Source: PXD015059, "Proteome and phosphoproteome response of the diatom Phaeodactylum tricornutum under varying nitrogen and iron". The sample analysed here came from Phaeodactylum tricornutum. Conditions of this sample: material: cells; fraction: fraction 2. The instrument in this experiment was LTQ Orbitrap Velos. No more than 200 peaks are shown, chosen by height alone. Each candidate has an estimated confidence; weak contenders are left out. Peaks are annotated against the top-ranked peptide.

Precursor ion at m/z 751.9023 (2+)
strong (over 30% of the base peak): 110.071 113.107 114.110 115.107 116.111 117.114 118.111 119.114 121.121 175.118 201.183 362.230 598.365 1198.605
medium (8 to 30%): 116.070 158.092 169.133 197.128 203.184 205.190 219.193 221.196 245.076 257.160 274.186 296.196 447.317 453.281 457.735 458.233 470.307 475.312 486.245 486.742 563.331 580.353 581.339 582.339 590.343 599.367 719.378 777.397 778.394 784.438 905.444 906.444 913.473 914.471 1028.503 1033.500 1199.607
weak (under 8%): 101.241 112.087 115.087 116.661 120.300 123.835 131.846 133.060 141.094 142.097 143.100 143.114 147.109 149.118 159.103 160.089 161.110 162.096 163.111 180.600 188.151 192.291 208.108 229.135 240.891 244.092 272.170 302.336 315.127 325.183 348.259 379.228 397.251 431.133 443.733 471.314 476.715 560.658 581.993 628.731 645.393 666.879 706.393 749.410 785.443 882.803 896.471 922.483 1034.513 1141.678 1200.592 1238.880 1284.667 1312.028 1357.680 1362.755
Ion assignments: R-NH3 immonium (112.087), reporter ion (113.107), reporter ion (114.110), reporter ion (115.107), reporter ion (116.111), reporter ion (117.114), reporter ion (118.111), reporter ion (119.114), reporter ion (121.121), y1-NH3 (158.092), int(PV-CO) (169.133), y1 (175.118), int(PV) (197.128), int(DQ) (244.092), int(DE) (245.076), y2-NH3 (257.160), y2 (274.186), int(PVV) (296.196), int(ADQ) (315.127), int(QPV) (325.183), b1 (362.230), int(DEAD) (431.133), a2 (447.317), y4-NH3 (453.281), y4 (470.307), y4 isotope (471.314), b2 (475.312), y5-NH3 (581.339), y5-NH3 isotope (582.339), b3 (590.343), y5 (598.365), y5 isotope (599.367), b4 (719.378), y7 (784.438), y7 isotope (785.443), b6 (905.444), b6 isotope (906.444), y8 (913.473), y8 isotope (914.471), y9 (1028.503), b7 (1033.500), b7 isotope (1034.513)
Peptide matches: {"[+304.2054]-GIDEADQPVVR": 0.99}
Formula: C57[13C]7H107N18[15N]O22; Calculated monoisotopic mass: 1501.8043 Da; Precursor error: -9.5 ppm; Backbone bonds with an ion: 8 of 10; Residues whose order the peaks leave open: A5-D6, P8-V9